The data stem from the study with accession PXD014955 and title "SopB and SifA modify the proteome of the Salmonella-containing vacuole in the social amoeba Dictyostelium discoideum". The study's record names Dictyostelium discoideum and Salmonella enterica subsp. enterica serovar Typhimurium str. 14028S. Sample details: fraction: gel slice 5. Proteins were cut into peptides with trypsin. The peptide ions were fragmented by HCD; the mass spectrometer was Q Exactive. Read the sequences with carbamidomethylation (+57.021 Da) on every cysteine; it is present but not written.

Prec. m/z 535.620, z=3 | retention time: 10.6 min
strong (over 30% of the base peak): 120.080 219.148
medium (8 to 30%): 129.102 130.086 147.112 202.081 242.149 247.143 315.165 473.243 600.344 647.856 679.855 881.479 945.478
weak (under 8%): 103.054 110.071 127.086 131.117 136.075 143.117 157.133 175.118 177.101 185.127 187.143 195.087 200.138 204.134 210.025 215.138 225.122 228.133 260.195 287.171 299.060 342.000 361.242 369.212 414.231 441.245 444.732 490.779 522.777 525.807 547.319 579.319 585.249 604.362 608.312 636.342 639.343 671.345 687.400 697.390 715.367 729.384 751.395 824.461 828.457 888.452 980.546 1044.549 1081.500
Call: FVSNLVGHM(ox)SGVTIK (prob. 99%)
Modified residues: oxidation on M9; Calculated monoisotopic mass: 1603.8392 Da; Explained intensity: 82%; Bonds covered: 12 of 14; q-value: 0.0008; Protein: Catalase-A (catA, O77229); Protein positions: 441-455; Species: Dictyostelium discoideum; Precursor neutral mass: 1603.838 Da; Order not shown by the fragments: S10-V12
Peaks accounted for: 110.071 H immonium; 120.080 F immonium; 129.102 y1-H2O+; 130.086 y1-NH3+; 147.112 y1+; 187.143 int. TI-CO; 195.087 int. GH; 200.138 int. NL-CO; 202.081 int. SN; 215.138 int. TI; 219.148 a2+; 228.133 int. NL; 247.143 b2+; 260.195 y2+; 315.165 int. SNL; 361.242 y3+; 414.231 int. VSNL; 441.245 y9-CH4SO++; 444.732 y8++; 473.243 y9++; 490.779 y10-CH4SO++; 522.777 y10++; 547.319 y11-CH4SO++; 579.319 y11++; 604.362 y6+; 636.342 y12++; 647.856 y13-CH4SO++; 671.345 y13-NH3++; 679.855 y13++; 687.400 y7-CH4SO+; 697.390 y14-CH4SO++; 729.384 y14++; 751.395 y7+; 824.461 y8-CH4SO+; 881.479 y9-CH4SO+; 888.452 y8+; 945.478 y9+; 980.546 y10-CH4SO+; 1044.549 y10+